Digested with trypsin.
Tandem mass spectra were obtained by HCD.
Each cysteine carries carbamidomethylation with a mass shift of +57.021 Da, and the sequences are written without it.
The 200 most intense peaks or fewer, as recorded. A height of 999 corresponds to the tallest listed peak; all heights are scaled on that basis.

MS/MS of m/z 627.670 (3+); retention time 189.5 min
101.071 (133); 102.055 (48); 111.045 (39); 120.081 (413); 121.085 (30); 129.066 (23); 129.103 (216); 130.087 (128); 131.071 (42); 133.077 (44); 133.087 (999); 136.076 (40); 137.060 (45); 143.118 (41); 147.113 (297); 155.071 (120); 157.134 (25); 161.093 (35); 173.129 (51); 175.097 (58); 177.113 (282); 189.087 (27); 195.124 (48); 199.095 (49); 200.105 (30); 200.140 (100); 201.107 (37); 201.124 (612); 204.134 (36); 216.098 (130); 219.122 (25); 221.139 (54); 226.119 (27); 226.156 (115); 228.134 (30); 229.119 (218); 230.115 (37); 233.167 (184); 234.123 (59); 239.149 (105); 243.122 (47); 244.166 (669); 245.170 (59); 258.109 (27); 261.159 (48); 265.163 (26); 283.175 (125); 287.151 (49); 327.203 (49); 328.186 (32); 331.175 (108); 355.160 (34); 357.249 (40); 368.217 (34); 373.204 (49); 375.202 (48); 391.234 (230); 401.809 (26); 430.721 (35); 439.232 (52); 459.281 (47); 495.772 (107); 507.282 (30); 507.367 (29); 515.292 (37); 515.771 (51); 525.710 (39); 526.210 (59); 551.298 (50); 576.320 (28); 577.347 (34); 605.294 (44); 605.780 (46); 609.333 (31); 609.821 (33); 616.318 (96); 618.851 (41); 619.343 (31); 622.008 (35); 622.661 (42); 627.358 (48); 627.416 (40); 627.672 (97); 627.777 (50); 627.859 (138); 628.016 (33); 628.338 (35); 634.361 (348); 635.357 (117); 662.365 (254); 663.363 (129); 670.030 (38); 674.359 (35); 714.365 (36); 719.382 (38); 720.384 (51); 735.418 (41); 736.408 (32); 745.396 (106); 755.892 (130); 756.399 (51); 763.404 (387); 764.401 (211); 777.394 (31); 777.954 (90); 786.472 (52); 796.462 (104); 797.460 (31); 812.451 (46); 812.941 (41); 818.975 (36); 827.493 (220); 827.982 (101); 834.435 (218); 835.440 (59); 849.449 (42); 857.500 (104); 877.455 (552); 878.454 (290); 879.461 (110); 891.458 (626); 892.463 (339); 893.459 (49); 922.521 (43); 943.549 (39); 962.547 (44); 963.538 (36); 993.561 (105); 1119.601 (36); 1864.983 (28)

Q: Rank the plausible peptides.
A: LRSTGFTNLGAEGSVFPK
Posterior probability: 99%

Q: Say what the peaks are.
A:
ion	m/z
int(GA-CO)	101.071
E immonium	102.055
F immonium	120.081
F immonium isotope	121.085
int(GA)	129.066
y1-H2O	129.103
y1-NH3	130.087
y1	147.113
int(ST-CO)	161.093
int(ST)	189.087
int(NL-CO)	200.140
int(TN)	216.098
y2-H2O	226.156
int(NL)	228.134
y2	244.166
y2 isotope	245.170
int(GAE)	258.109
b7-H2O++	373.204
y3	391.234
b8-NH3++	430.721
b8++	439.232
b9++	495.772
b5	515.292
b10-NH3++	515.771
b11-NH3++	551.298
precursor+++	627.672
y6	634.361
b6	662.365
b6 isotope	663.363
a7	735.418
b7-H2O	745.396
b7	763.404
y8	834.435
y8 isotope	835.440
b8	877.455
b8 isotope	878.454
b8 2nd isotope	879.461
y9	891.458
y9 isotope	892.463
y9 2nd isotope	893.459